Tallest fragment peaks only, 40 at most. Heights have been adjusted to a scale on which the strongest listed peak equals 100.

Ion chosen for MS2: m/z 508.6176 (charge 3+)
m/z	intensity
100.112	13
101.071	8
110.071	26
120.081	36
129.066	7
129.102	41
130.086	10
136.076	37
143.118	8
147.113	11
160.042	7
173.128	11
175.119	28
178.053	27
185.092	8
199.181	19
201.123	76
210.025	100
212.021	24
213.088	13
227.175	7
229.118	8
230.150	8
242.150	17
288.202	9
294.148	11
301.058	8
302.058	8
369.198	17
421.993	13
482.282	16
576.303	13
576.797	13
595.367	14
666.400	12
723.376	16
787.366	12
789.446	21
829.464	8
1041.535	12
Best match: AGLLQPDYALLGHR
Est. probability: 0.99
Precursor mass error: +3.5 ppm; Cleavages seen: 9 of 13; Measured neutral mass: 1522.831 Da; Residues the ladder does not order: A1-G2, L4-Q5, P6-D7, G12-H13
Fragment annotation:
175.119 y1
369.198 y3
482.282 y4
595.367 y5
666.400 y6
829.464 y7
1041.535 y9
129.066 b2
242.150 b3
576.303 y10-H2O++
576.797 y10-NH3++
101.071 a2
110.071 immonium H
136.076 immonium Y

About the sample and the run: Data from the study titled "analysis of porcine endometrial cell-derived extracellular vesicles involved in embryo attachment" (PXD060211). Biological source: Sus scrofa domesticus. Experimental condition: strain: primary endometrial cells; material: extracellular vesicles from cell culture medium; medium: DMEM without fetal bovine serum. enzyme=trypsin. Spectra from Q Exactive.